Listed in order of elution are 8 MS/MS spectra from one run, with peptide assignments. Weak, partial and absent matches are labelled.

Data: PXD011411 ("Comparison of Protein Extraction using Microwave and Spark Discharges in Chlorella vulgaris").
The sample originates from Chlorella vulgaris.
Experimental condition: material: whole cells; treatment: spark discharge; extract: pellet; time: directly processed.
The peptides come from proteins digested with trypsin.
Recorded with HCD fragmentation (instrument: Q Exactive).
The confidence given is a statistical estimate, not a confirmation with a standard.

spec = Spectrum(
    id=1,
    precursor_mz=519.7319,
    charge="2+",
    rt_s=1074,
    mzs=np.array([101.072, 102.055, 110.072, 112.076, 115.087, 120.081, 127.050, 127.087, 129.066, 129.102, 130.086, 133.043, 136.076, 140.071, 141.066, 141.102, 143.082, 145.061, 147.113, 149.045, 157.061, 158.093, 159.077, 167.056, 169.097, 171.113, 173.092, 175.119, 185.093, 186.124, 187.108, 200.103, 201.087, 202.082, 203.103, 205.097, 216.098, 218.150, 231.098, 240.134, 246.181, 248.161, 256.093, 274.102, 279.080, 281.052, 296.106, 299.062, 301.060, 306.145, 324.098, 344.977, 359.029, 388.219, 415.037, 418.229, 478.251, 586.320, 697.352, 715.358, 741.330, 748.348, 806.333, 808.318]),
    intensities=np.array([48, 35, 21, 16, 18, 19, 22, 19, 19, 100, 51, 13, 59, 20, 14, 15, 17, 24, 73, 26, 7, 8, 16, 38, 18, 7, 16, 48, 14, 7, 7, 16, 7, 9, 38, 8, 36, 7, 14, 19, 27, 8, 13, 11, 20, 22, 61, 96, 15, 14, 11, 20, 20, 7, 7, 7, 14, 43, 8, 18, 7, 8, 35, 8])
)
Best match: C[+57.0215]YEPAAAEK, 70%
Peak labels: Imm-E = 102.06; y1-H2O = 129.10; y1-NH3 = 130.09; a1 = 133.04; Imm-Y = 136.08; y1 = 147.11; int PAA = 240.13; a2 = 296.11; b2 = 324.10; y4 = 418.23; y6 = 586.32; y7-H2O = 697.35; y7 = 715.36

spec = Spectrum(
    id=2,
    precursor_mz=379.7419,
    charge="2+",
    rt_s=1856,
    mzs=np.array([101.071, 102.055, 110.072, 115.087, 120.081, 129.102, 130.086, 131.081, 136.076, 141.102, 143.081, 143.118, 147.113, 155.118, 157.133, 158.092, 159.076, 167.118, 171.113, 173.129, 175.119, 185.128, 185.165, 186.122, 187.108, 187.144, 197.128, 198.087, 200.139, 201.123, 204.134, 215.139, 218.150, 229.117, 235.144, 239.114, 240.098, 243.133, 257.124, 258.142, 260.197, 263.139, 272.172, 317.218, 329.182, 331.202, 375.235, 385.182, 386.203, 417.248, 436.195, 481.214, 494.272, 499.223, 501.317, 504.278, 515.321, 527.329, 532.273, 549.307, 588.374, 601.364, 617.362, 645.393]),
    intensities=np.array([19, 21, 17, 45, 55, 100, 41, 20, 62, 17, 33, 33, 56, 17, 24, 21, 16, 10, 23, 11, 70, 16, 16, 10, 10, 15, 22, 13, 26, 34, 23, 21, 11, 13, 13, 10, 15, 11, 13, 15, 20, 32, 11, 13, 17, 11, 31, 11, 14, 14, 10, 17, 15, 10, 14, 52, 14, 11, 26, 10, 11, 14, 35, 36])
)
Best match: LGSAVAIK, 80%
Peak labels: y1-H2O = 129.10; y1-NH3 = 130.09; a2 = 143.12; y1 = 147.11; b2 = 171.11; b3 = 258.14; y2 = 260.20; b4 = 329.18; y6 = 588.37; y7 = 645.39

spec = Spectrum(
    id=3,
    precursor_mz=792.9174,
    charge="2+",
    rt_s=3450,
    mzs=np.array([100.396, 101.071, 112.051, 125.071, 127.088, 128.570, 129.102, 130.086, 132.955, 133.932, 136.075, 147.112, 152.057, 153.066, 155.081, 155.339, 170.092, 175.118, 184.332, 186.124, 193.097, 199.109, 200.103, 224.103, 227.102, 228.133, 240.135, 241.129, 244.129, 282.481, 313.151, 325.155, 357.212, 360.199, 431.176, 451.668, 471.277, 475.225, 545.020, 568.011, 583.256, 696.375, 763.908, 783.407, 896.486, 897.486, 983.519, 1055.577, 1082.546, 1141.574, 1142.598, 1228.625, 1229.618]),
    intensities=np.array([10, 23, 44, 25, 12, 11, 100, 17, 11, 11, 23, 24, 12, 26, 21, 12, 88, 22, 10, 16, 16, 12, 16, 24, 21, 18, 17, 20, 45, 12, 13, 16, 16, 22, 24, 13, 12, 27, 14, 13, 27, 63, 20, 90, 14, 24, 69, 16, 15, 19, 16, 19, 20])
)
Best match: SGVLSSASISPQPAQR, 99%
Peak labels: Imm-Q = 101.07; y1 = 175.12; b3 = 244.13; int SPQ = 313.15; b4 = 357.21; y6 = 696.38; y7 = 783.41; y8 = 896.49; y9 = 983.52; y12 = 1228.63; y12+i = 1229.62

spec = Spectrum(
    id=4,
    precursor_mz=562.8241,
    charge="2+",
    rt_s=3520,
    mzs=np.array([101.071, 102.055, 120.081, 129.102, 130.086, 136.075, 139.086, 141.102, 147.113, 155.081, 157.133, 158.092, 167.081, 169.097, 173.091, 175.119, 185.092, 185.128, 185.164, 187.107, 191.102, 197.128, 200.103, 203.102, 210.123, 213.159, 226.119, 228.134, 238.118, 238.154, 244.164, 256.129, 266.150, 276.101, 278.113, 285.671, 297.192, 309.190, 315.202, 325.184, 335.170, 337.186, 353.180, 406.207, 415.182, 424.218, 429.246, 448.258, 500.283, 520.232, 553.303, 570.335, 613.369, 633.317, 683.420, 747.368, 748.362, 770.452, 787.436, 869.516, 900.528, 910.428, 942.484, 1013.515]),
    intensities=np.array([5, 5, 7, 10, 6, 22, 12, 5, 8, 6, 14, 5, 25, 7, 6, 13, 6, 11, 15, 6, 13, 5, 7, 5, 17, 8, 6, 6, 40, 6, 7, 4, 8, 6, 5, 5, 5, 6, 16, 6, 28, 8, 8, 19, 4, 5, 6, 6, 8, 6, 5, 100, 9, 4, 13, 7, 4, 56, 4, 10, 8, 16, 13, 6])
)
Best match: no confident match
Part of the spectrum fits: LADDVLANPAK, 2+, precursor 563.81. Ions: y1 = 147.11; b2 = 185.13; y3 = 315.20; b4 = 415.18; y4 = 429.25; y5 = 500.28; y6 = 613.37; y9 = 942.48

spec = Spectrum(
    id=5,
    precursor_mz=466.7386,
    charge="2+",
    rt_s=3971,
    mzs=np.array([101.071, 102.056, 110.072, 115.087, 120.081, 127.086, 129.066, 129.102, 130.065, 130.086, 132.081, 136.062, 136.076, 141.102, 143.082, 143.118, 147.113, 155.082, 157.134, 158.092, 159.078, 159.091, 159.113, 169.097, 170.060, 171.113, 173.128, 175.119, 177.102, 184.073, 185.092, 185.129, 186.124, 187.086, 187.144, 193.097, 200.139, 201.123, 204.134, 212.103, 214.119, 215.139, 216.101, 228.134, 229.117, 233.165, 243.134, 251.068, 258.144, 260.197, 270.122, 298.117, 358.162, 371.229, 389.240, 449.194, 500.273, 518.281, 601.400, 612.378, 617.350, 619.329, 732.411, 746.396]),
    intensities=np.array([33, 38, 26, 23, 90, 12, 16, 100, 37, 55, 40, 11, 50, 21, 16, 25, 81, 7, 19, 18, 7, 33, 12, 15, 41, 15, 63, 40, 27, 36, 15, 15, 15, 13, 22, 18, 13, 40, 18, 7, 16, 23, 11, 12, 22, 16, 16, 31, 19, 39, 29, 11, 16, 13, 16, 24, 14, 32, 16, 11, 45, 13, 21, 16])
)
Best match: EWVEELK, 45%; WEVELEK, 45%
Peak labels, assuming the first: a1 = 102.06; y1-H2O = 129.10; y1-NH3 = 130.09; y1 = 147.11; Imm-W = 159.09; y2 = 260.20; b2-H2O = 298.12; int VEE = 358.16; y3-H2O = 371.23; y3 = 389.24; y4-H2O = 500.27; y4 = 518.28; y5 = 617.35

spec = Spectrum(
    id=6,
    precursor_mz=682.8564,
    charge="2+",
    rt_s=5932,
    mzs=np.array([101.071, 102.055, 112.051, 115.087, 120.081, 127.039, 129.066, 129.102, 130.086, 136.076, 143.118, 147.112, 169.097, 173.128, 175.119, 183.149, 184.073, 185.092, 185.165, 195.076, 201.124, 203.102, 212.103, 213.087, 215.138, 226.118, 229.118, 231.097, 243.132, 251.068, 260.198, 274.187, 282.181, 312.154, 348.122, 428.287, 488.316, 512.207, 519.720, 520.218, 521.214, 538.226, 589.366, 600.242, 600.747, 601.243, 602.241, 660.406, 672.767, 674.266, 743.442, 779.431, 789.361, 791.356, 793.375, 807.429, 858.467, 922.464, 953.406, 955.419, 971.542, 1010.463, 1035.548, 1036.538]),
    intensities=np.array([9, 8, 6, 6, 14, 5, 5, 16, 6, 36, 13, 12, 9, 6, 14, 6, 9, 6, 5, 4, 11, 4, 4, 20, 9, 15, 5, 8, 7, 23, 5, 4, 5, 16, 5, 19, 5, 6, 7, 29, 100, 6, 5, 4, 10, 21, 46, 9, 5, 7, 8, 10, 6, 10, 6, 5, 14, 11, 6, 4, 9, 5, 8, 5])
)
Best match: ETVLDM[+15.9949]ATTLVR, 99%
Peak labels: a1 = 102.06; y1 = 175.12; a2 = 203.10; b2-H2O = 213.09; b2 = 231.10; y2 = 274.19; b3-H2O = 312.15; y4 = 488.32; y5 = 589.37; y6 = 660.41; y7-CH4SO = 743.44; y7 = 807.43; y8-CH4SO = 858.47; y8 = 922.46; y9 = 1035.55

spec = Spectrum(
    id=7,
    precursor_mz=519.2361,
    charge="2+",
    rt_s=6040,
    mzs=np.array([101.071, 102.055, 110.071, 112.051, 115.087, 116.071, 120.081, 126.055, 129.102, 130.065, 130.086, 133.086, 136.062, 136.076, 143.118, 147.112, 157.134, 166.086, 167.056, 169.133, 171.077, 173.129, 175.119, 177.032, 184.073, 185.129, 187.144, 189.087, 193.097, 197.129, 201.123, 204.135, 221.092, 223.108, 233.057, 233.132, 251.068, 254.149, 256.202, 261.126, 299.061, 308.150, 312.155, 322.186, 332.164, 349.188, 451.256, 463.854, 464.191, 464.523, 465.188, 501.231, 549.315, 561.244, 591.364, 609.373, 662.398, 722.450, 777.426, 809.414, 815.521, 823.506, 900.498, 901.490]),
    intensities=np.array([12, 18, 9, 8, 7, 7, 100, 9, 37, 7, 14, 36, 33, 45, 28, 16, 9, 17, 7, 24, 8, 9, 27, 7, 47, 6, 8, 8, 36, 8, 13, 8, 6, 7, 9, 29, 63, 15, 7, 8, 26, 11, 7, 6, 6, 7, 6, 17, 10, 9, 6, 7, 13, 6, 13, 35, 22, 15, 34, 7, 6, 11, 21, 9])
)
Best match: no peptide assigned

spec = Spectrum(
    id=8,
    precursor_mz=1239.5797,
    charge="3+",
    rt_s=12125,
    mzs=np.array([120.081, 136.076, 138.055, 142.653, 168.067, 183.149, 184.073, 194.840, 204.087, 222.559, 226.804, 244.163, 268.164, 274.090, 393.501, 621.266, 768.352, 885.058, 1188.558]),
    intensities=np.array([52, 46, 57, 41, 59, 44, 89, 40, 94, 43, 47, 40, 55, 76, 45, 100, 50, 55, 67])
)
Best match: unknown